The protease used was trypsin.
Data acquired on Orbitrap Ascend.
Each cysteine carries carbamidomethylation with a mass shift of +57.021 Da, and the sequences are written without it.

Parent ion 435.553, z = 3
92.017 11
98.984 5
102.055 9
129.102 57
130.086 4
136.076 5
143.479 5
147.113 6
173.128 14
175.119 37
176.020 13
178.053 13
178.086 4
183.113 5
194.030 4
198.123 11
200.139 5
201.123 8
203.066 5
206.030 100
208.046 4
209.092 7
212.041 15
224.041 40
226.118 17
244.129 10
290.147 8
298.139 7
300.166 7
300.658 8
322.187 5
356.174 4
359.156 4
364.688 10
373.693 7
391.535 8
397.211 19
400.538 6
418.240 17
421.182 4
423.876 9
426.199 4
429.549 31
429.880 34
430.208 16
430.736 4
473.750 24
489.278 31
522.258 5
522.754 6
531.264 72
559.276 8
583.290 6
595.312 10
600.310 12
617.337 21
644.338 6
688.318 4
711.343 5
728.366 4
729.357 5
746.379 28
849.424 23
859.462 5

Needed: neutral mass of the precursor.
The neutral mass is 1303.637 Da, from (m/z − 1.00728) × 3.

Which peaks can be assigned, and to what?
175.119	y1+ +R
290.147	y2+ +D
418.240	y3+ +K
489.278	y4+ +A
617.337	y5+ +Q
746.379	y6+ +E
373.693	y6++
859.462	y7+ +I
473.750	y8++ +S
531.264	y9++ +D
595.312	y10++ +K
397.211	y10+++
244.129	b2+ +N[+0.9840]K
359.156	b3+ +D
559.276	b5+ +SI
688.318	b6+ +E
600.310	y5-NH3+
300.166	y5-H2O++
300.658	y5-NH3++
728.366	y6-H2O+
729.357	y6-NH3+
364.688	y6-H2O++
522.258	y9-H2O++
522.754	y9-NH3++
226.118	b2-H2O+
429.549	precursor-H2O+++
429.880	precursor-NH3+++
173.128	internal SI-CO
183.113	internal SI-H2O
200.139	internal AK
201.123	internal SI
203.066	internal DS
102.055	immonium E

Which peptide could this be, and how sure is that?
N[+0.9840]KDSIEQAKDR (prob. 0.99)